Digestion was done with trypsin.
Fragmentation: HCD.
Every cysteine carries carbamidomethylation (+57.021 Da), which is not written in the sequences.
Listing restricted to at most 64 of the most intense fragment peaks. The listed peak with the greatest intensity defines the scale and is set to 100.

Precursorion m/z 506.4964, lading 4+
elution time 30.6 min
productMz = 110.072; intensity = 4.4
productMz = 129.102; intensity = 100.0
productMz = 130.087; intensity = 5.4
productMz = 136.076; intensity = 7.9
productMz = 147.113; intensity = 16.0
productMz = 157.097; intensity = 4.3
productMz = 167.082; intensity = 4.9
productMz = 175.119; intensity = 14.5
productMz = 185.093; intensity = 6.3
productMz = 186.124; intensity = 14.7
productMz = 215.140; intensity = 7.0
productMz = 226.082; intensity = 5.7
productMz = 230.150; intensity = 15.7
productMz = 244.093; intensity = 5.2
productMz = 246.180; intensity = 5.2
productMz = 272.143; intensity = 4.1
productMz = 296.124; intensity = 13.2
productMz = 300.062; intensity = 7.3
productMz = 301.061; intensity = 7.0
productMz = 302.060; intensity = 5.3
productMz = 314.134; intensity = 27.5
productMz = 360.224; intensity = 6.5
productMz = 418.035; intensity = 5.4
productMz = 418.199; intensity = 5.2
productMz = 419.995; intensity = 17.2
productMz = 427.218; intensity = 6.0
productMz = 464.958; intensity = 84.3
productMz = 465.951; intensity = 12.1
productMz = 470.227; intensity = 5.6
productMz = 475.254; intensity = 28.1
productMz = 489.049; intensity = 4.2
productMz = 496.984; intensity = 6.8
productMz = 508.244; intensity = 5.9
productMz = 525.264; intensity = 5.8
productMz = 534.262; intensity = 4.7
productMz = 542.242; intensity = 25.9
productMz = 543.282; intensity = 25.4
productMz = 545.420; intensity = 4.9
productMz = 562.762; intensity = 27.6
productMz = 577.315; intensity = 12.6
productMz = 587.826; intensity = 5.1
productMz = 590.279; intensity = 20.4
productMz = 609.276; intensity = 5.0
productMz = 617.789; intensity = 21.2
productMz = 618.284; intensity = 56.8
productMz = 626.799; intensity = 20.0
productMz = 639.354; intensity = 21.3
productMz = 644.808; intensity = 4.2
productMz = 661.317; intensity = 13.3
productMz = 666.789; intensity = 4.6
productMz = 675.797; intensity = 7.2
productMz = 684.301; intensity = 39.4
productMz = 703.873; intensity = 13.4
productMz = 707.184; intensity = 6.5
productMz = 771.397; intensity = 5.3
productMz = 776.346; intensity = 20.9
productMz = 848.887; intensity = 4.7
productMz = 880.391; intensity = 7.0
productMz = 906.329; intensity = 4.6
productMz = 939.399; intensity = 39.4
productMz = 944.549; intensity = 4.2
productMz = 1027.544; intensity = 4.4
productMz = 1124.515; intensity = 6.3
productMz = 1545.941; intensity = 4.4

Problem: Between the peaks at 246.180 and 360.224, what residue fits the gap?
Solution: It works out to 114.044, which fits asparagine (N) (residue mass 114.043).

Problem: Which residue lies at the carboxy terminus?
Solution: Lysine, symbol K.

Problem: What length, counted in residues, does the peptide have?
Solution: 18 residues.

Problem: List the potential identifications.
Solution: TKPSELDQGKYDADDNVK - 0.99

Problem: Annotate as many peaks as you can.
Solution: 129.10 -> y1-H2O | 130.09 -> y1-NH3 | 136.08 -> Y immonium | 147.11 -> y1 | 157.10 -> internal PS-CO | 167.08 -> internal PS-H2O | 185.09 -> internal PS | 186.12 -> internal GK | 230.15 -> b2 | 244.09 -> internal DQ | 246.18 -> y2 | 272.14 -> b5 2+ | 296.12 -> internal PSE-H2O | 314.13 -> internal PSE | 360.22 -> y3 | 418.20 -> y11 3+ | 427.22 -> internal PSEL | 470.23 -> b9-NH3 2+ | 475.25 -> y4 | 525.26 -> b5-H2O | 534.26 -> y9 2+ | 543.28 -> b5 | 562.76 -> y10 2+ | 590.28 -> y5 | 617.79 -> y11-H2O 2+ | 618.28 -> y11-NH3 2+ | 626.80 -> y11 2+ | 661.32 -> y6 | 675.80 -> y12-NH3 2+ | 684.30 -> y12 2+ | 771.40 -> b7 | 776.35 -> y7 | 848.89 -> y15 2+ | 880.39 -> b16-H2O 2+ | 939.40 -> y8 | 1124.52 -> y10

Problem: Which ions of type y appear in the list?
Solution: y1, y2, y3, y4, y5, y6, y7, y8, y9, y10, y11, y12 and y15.

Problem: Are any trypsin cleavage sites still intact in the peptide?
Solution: After K10; 1 in total.

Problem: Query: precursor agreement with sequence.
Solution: Using the theoretical m/z of 506.4958, one obtains an error of +1.1 ppm.

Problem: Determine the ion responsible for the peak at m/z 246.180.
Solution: m/z 246.180 is assigned as y2, that is, the last 2 residues (VK), charge 1+.